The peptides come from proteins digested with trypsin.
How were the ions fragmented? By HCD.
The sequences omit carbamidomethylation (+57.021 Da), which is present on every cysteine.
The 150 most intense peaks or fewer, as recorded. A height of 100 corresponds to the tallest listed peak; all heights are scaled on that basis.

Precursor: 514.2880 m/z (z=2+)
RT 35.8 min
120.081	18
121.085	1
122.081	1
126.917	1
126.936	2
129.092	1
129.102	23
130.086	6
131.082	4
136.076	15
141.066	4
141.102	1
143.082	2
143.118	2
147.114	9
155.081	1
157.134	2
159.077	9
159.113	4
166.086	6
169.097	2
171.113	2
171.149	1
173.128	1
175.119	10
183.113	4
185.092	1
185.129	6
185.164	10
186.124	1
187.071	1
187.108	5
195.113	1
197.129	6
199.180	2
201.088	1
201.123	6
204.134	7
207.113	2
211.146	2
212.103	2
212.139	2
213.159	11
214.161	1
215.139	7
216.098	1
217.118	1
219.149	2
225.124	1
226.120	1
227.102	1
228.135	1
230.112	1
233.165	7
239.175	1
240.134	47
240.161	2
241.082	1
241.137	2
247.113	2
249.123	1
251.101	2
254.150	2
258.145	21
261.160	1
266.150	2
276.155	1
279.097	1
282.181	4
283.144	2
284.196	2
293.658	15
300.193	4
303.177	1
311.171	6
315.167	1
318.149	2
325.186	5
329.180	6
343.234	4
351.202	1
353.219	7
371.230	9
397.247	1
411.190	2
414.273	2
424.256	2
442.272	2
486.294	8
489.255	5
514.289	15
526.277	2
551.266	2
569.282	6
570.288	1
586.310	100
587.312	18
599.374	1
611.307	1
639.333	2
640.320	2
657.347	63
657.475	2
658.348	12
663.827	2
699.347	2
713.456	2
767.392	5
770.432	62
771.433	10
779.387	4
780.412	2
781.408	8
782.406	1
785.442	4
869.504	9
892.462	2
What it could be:
1. ASVLAPWGAR [confident, 99%]
PTMs: none; Formula: C47H74N14O12; Monoisotopic mass: 1026.5611 Da; Intensity explained: 67%; Bonds covered: 7 of 9; Observed mass: 1026.561 Da; Residues the ladder does not order: A1-S2, G8-A9
Matched peaks: 175.119 y1, 303.177 y3, 489.255 y4, 586.310 y5, 293.658 y5(2+), 657.347 y6, 329.180 y6(2+), 770.432 y7, 869.504 y8, 159.077 b2, 258.145 b3, 371.230 b4, 442.272 b5, 569.282 y5-NH3, 640.320 y6-NH3, 141.066 b2-H2O, 240.134 b3-H2O, 353.219 b4-H2O, 424.256 b5-H2O, 131.082 a2, 343.234 a4, 414.273 a5, 514.289 parent(2+), 141.102 internal AP-CO, 157.134 internal LA-CO, 159.113 internal SV-CO, 169.097 internal AP, 185.129 internal LA, 185.164 internal VL-CO, 187.108 internal SV, 213.159 internal VL, 282.181 internal LAP, 284.196 internal VLA, 300.193 internal SVL, 214.161 internal VL isotope, 241.137 b3-H2O isotope, 570.288 y5-NH3 isotope, 587.312 y5 isotope, 658.348 y6 isotope, 771.433 y7 isotope